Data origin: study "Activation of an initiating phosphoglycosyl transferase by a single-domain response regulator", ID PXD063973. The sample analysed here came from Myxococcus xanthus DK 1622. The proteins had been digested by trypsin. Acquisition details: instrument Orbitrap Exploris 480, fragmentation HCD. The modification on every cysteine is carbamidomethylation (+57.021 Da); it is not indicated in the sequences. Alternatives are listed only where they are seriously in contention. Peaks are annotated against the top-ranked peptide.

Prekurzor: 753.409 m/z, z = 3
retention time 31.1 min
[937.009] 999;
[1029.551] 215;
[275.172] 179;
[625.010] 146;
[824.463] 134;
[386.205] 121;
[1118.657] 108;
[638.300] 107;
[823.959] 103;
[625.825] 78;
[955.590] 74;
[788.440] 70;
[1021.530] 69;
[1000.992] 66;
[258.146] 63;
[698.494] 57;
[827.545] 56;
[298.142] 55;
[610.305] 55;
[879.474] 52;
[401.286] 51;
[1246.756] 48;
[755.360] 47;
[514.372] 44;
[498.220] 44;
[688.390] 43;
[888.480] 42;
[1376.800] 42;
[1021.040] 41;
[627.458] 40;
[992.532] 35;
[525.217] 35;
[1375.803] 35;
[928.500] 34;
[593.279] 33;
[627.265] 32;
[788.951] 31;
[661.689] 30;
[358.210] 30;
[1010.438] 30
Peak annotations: {"b3+": 258.146, "int(PEA)": 298.142, "a4+": 358.210, "b4+": 386.205, "y3+": 401.286, "int(PEAAE)": 498.220, "y4+": 514.372, "int(PEAAEE)": 627.265, "y5+": 627.458, "y6+": 698.494, "y13++": 788.440, "y14++": 823.959, "y14++ 13C": 824.463, "y7+": 827.545, "y15-H2O++": 879.474, "y15++": 888.480, "y16-NH3++": 928.500, "y16++": 937.009, "y8+": 955.590, "y17-NH3++": 992.532, "y18-NH3++": 1021.040, "y18++": 1029.551, "y9+": 1118.657, "y10+": 1246.756, "y11+": 1375.803, "y11+ 13C": 1376.800}
Suggested sequence: SLGQPEAAEEKYQEALILLR (99%)
Calculated mass: 2257.1954 Da
Matched intensity: 73%
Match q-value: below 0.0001
Stretches of unproven order: S1-L2, A8-E9, L18-R20